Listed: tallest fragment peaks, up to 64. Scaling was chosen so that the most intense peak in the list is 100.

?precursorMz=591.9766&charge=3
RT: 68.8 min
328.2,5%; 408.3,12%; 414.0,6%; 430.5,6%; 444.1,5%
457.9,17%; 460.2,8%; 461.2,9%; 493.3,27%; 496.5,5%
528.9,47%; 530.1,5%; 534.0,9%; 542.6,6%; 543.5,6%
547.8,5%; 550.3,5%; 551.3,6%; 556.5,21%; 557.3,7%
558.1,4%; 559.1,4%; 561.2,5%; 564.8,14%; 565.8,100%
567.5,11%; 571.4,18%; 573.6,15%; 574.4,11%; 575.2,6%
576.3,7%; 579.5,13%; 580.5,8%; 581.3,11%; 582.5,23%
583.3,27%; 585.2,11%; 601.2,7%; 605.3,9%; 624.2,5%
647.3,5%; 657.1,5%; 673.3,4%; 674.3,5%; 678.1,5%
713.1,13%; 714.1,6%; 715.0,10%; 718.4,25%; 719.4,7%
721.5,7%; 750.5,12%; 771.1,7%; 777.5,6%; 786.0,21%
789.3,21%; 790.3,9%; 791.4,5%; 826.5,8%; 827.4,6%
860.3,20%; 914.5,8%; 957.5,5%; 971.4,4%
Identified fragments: y4-H2O (328.2), b8^2 (457.9), b9^2 (493.3), y11^2 (528.9), y12^2 (585.2), b5 (605.3), y7 (674.3), y15^2 (713.1), b13^2 (715.0), b6 (718.4), b6 13C (719.4), b14^2 (750.5), b15^2 (786.0), y8 (789.3), y8 13C (790.3), y9 (860.3), b8 (914.5)
Likeliest peptide: YWIAALPVADDNVAAGK
Chance of being right: 0.99
PTMs: none
Theoretical neutral mass: 1772.9097 Da
Mass error: -1.0 ppm
Explained intensity: 36%
Bond coverage: 9 of 16
Neutral mass: 1772.908 Da
Order not shown by the fragments: Y1-W2, I3-A5, P7-V8, D11-V13, G16-K17

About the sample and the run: Digest: trypsin. How were the ions fragmented? By CID. Fragment masses are of low resolution, good to about 0.5 m/z.